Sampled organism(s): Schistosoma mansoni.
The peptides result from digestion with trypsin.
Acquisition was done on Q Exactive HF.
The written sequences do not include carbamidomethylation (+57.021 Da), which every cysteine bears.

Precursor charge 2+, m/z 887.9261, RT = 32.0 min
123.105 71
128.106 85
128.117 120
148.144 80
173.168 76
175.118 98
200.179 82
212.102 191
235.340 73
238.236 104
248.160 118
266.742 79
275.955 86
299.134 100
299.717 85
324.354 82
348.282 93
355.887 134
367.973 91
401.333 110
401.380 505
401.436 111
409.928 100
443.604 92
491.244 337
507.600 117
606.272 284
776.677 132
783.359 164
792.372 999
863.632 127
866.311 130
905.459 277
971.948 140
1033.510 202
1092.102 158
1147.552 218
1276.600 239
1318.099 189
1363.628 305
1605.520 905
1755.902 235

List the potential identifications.
VTPNSENQLSVDNETK (prob. 99%)

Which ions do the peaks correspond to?
792.372	y7
491.244	y4
1363.628	y12
606.272	y5
905.459	y8
1276.600	y11
1147.552	y10
1033.510	y9
248.160	y2
299.134	int PNS

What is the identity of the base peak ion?
m/z 792.372: y7, the last 7 residues (SVDNETK), charge 1+.

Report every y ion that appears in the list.
y2, y4, y5, y7, y8, y9, y10, y11 and y12.

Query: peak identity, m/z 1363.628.
The identity of the m/z 1363.628 peak is y12: the last 12 residues (SENQLSVDNETK), charge 1+.

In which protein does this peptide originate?
Phosphatase 2a regulatory subunit-related (A0A3Q0KJ13), residues 316 to 331.